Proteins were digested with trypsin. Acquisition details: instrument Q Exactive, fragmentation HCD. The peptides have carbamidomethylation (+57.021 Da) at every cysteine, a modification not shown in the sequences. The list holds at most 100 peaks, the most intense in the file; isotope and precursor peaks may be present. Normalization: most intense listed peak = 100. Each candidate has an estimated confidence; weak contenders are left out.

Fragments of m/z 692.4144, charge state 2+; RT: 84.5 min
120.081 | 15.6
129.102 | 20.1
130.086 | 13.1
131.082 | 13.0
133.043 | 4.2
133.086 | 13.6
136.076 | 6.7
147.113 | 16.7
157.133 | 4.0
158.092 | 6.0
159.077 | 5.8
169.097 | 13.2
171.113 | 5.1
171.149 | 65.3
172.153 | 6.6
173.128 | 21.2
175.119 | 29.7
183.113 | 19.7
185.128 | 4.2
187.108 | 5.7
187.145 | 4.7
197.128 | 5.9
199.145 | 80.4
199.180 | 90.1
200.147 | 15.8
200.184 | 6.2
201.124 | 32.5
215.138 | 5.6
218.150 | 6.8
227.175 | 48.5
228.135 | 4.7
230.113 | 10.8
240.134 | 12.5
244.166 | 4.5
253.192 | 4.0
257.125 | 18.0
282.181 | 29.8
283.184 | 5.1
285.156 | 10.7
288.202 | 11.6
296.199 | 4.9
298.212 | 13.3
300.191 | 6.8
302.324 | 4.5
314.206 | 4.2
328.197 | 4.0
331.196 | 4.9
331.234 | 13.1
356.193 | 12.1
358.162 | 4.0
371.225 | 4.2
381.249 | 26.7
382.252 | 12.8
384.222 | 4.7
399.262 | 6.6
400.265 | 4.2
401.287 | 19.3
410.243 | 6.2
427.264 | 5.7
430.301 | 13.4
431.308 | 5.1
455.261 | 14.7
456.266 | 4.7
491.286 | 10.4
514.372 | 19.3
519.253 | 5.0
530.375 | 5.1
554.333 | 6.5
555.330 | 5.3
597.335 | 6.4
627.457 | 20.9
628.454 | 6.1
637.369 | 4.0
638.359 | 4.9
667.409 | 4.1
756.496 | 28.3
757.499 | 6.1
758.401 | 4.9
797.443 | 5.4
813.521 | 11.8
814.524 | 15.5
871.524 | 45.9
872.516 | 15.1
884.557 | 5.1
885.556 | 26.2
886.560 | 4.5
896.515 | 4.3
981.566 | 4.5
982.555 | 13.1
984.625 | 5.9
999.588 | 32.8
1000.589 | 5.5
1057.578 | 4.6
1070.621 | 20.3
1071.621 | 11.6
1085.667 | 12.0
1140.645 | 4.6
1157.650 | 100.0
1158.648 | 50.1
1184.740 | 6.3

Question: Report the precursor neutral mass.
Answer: First m/z − 1.00728, then × 2: 1382.814 Da.

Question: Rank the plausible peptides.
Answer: LLSAQDEILLLR
Est. probability: 0.99
Other candidates: none in contention

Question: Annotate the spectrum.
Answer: 175.119 [y1 +R] | 288.202 [y2 +L] | 401.287 [y3 +L] | 514.372 [y4 +L] | 627.457 [y5 +I] | 756.496 [y6 +E] | 871.524 [y7 +D] | 999.588 [y8 +Q] | 1070.621 [y9 +A] | 1157.650 [y10 +S] | 227.175 [b2 +LL] | 314.206 [b3 +S] | 158.092 [y1-NH3] | 427.264 [y7-H2O^2] | 981.566 [y8-H2O] | 982.555 [y8-NH3] | 491.286 [y8-H2O^2] | 296.199 [b3-H2O] | 199.180 [a2] | 358.162 [int DEI] | 200.184 [a2 M+1] | 757.499 [y6 M+1] | 1000.589 [y8 M+1] | 1071.621 [y9 M+1] | 1158.648 [y10 M+1]
Apparently also in the isolation window: VVVTVAGQVVVLAK, charge 2, m/z 691.44; its peaks: 147.113 [y1] | 199.145 [b2] | 218.150 [y2] | 298.212 [b3] | 331.234 [y3] | 399.262 [b4] | 430.301 [y4] | 813.521 [y8] | 884.557 [y9]